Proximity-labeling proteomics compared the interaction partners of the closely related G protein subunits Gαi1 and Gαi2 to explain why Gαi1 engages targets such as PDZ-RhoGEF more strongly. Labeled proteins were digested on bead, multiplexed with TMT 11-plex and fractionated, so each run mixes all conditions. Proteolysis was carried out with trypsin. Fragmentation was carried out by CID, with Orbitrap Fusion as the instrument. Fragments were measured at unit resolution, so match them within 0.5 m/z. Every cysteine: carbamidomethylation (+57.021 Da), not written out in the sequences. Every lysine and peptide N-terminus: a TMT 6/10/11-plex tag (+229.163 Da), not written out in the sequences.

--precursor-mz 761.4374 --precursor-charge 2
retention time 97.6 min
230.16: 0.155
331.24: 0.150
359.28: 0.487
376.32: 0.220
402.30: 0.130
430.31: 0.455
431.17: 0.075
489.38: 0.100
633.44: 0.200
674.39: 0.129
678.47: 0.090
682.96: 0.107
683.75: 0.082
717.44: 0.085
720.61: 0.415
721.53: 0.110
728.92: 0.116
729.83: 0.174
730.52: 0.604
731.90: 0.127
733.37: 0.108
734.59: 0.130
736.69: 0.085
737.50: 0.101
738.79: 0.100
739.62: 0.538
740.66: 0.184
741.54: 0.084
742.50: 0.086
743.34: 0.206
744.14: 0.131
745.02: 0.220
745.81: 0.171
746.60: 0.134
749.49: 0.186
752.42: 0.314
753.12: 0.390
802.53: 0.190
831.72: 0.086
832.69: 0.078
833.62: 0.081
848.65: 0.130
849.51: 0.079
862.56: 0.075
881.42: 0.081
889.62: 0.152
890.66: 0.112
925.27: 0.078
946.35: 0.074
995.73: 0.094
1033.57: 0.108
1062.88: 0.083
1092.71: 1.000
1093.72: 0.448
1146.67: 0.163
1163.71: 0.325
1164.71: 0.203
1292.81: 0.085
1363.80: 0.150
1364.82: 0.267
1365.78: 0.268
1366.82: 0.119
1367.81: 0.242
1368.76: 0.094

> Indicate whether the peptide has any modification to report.
No modification to report.

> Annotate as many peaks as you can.
- 376.32: y(1) +K
- 489.38: y(2) +L
- 633.44: y(4) +GS
- 720.61: y(5) +S
- 848.65: y(6) +Q
- 995.73: y(7) +F
- 1092.71: y(8) +P
- 1163.71: y(9) +A
- 359.28: b(1) +E
- 430.31: b(2) +A
- 674.39: b(4) +PF
- 802.53: b(5) +Q
- 889.62: b(6) +S
- 946.35: b(7) +G
- 1033.57: b(8) +S
- 1146.67: b(9) +L
- 331.24: a(1)
- 402.30: a(2)
- 752.42: prec-H2O^2
- 431.17: b(2) 13C
- 721.53: y(5) 13C
- 849.51: y(6) 13C
- 1093.72: y(8) 13C
- 1164.71: y(9) 13C

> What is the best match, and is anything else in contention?
  EAPFQSGSLK [99%]

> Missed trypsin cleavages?
None present.

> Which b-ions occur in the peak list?
b1, b2, b4, b5, b6, b7, b8 and b9.